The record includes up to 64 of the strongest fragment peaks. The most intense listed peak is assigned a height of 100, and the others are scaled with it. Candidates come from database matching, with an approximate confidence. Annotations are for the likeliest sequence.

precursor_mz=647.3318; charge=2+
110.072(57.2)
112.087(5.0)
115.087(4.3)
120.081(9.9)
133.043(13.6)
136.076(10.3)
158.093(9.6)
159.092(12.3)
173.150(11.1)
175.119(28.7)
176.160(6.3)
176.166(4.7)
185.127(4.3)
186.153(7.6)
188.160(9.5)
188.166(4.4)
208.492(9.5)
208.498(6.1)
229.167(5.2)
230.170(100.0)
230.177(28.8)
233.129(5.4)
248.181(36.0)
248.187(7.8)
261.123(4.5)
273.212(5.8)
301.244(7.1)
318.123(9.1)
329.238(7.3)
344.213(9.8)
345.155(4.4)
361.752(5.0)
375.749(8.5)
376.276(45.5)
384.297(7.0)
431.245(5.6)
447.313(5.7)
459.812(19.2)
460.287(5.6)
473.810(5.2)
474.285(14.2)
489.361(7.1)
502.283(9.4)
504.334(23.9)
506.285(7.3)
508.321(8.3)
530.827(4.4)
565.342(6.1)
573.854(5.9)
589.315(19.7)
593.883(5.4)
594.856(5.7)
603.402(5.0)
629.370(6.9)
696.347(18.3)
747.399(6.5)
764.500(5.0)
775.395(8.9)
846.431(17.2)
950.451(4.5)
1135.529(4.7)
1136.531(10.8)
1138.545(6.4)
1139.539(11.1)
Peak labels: [(175.119, "y1 +R"), (950.451, "y8"), (344.213, "b1 +[TMT6plex]-N"), (431.245, "b2 +S"), (502.283, "b3 +A"), (589.315, "b4 +S"), (775.395, "b5 +W"), (846.431, "b6 +A"), (158.093, "y1-NH3"), (318.123, "y2-NH3"), (474.285, "a3"), (747.399, "a5"), (112.087, "immonium R-NH3"), (133.043, "immonium C(cam)"), (159.092, "immonium W"), (230.170, "whole tag")]
Match: [TMT6plex]-NSASWALC[Carbamidomethyl]R, probability 99%
Mods: a TMT 6/10/11-plex tag on the N-terminus and carbamidomethylation on C8 | Chemical formula: C52[13C]4H89N16[15N]O16S | Bonds covered: 7 of 8 | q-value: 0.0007 | Source protein: E3 ubiquitin-protein ligase Midline-1 (MID1, O15344) | Location: 571-579 | Residues whose order the peaks leave open: L7-C8

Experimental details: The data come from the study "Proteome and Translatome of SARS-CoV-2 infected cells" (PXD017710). The biological source of the sample is Homo sapiens. Experimental condition: run type: fraction series; material: cells; fraction: 6. Proteolytic enzyme: trypsin. Acquired on Q Exactive HF with HCD.